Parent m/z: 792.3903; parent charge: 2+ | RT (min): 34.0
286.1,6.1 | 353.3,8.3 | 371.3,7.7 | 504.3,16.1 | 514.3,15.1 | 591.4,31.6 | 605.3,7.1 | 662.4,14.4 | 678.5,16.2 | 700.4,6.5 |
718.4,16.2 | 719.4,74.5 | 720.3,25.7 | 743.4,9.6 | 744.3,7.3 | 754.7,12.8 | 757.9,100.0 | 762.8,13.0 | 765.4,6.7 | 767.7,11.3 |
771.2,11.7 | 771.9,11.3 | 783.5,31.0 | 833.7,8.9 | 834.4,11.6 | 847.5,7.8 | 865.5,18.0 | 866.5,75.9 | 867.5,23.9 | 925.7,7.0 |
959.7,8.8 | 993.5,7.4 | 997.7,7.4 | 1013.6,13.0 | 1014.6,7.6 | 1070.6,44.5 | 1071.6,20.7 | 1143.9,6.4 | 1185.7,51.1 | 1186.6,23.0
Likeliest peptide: IDGIDGFFGASSIER (99%)
Modified residues: none
Formula: C70H106N18O24
Calculated mass: 1582.7627 Da
Mass error: +2.1 ppm
Share of listed intensity explained: 68%
Backbone bonds with an ion: 9 of 14
Protein: Phosphoenolpyruvate hydrolase family protein (B2M23_05605, A0AAC9QSX3)
Protein positions: 243-257
Organism: Eubacterium limosum
Marked peaks:
- 371.3: a4
- 504.3: y4
- 514.3: b5
- 591.4: y5
- 662.4: y6
- 678.5: y13^2+
- 700.4: b7-H2O
- 718.4: b7
- 719.4: y7
- 720.3: y7 isotope
- 783.5: precursor-H2O^2+
- 847.5: b8-H2O
- 865.5: b8
- 866.5: y8
- 867.5: y8 isotope
- 993.5: b10
- 1013.6: y9
- 1014.6: y9 isotope
- 1070.6: y10
- 1071.6: y10 isotope
- 1185.7: y11
- 1186.6: y11 isotope

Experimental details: The sample originates from Eubacterium limosum. Experimental condition: strain: ATCC 8486; material: cells; medium: defined medium with 50 mM proline betaine; treatment: growth substrate proline betaine. Proteins were proteolysed with trypsin. For these measurements the instrument was Orbitrap Fusion. The fragment scans are low resolution (about ±0.5 m/z).